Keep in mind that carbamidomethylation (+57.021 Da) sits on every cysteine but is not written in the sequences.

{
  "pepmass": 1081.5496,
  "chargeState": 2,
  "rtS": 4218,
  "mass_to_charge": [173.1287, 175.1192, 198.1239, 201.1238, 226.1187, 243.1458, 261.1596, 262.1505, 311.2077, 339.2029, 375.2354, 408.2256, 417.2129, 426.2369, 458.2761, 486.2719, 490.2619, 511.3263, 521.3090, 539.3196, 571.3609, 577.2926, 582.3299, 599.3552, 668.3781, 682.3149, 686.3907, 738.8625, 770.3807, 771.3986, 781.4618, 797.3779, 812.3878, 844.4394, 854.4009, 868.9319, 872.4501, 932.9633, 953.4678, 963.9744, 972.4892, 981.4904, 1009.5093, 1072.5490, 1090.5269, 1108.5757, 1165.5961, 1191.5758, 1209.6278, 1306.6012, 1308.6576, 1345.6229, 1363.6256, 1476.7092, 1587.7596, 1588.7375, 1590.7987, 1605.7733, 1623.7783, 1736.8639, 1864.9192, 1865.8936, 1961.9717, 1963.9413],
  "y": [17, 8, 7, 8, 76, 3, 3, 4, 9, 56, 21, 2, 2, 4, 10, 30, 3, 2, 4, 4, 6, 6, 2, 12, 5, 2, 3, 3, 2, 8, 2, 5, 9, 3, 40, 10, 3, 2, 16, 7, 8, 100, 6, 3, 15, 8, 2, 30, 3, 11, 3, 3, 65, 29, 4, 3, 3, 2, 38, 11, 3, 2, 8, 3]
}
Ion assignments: 175.1192 [y1 +R], 262.1505 [y2 +S], 375.2354 [y3 +L], 490.2619 [y4 +D], 577.2926 [y5 +S], 797.3779 [y7 +GY], 854.4009 [y8 +G], 953.4678 [y9 +V], 1090.5269 [y10 +H], 1191.5758 [y11 +T], 1306.6012 [y12 +D], 1363.6256 [y13 +G], 682.3149 [y13^2], 1476.7092 [y14 +I], 738.8625 [y14^2], 1623.7783 [y15 +F], 812.3878 [y15^2], 1736.8639 [y16 +I], 868.9319 [y16^2], 1864.9192 [y17 +Q], 932.9633 [y17^2], 1961.9717 [y18 +P], 981.4904 [y18^2], 201.1238 [b2 +TV], 426.2369 [b4 +PQ], 539.3196 [b5 +I], 686.3907 [b6 +F], 1209.6278 [b11], 1345.6229 [y13-H2O], 1605.7733 [y15-H2O], 972.4892 [y18-H2O^2], 408.2256 [b4-H2O], 521.3090 [b5-H2O], 668.3781 [b6-H2O], 781.4618 [b7-H2O], 173.1287 [a2], 511.3263 [a5], 198.1239 [PQ-CO internal], 226.1187 [PQ internal], 261.1596 [IF internal], 339.2029 [PQI internal], 486.2719 [PQIF internal], 599.3552 [PQIFI internal]
Suggested sequence: TVPQIFIGDTHVGGYSDLSR (very high)
Monoisotopic mass: 2161.0804 Da
Precursor mass error: +2.0 ppm
Intensity explained: 88%
Bond coverage: 17 of 19
Protein: Glutaredoxin (MXAN_4896, Q1D2S0)
Organism: Myxococcus xanthus
Residues the ladder does not order: T1-V2, G14-Y15

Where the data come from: The sample was prepared from Myxococcus xanthus DK 1622. Experimental condition: strain: DK1622 derivative. The proteins were cleaved with trypsin. The mass spectrometer used for acquisition was Q Exactive.